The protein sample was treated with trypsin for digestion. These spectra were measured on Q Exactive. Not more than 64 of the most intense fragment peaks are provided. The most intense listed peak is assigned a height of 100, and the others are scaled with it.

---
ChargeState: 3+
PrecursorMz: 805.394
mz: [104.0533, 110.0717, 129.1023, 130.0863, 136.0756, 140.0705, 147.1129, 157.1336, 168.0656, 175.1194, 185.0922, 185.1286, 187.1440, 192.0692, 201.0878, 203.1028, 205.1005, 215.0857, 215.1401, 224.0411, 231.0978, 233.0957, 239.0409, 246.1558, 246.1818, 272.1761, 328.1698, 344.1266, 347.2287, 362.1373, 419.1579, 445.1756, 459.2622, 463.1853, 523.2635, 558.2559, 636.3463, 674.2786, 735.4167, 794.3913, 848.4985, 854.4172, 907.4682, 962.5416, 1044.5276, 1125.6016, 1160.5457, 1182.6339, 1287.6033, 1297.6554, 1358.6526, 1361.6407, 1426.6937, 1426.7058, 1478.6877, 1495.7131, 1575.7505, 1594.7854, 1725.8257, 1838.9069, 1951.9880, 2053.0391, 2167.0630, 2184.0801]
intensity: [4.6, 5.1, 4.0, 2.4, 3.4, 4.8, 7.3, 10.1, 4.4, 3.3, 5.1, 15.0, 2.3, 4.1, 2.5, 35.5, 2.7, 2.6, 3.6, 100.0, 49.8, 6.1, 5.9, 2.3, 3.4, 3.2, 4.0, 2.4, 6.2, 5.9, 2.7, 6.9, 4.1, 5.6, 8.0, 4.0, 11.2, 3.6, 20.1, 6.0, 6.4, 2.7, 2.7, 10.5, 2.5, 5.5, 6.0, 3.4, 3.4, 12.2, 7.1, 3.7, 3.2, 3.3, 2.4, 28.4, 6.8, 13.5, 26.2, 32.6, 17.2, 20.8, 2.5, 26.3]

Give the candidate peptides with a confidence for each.
  TEMTLLMVHAQDHLMNAMTVK	99%

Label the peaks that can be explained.
104.0533 immonium M; 110.0717 immonium H; 129.1023 y(1)-H2O+; 130.0863 y(1)-NH3+; 147.1129 y(1)+; 187.1440 int(TL-CO); 203.1028 a(2)+; 205.1005 int(MT-CO); 215.0857 int(MT-H2O); 215.1401 int(TL); 231.0978 b(2)+; 233.0957 int(MT); 246.1818 y(2)+; 344.1266 b(3)-H2O+; 347.2287 y(3)+; 362.1373 b(3)+; 445.1756 b(4)-H2O+; 459.2622 int(MTLL); 463.1853 b(4)+; 558.2559 b(5)-H2O+; 794.3913 y(7)+; 854.4172 y(15)-H2O++; 907.4682 y(8)+; 1044.5276 y(9)+; 1358.6526 y(12)+; 1478.6877 y(13)-NH3+; 1495.7131 y(13)+; 1594.7854 y(14)+; 1725.8257 y(15)+; 1838.9069 y(16)+; 1951.9880 y(17)+; 2053.0391 y(18)+; 2167.0630 y(19)-NH3+; 2184.0801 y(19)+

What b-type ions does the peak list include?
b2, b3 and b4.

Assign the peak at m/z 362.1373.
Peak m/z 362.1373 -> b(3)+: the first 3 residues (TEM), charge 1+.

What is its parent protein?
Lichenan-specific phosphotransferase enzyme IIA component (licA, P46319), residues 69 to 89.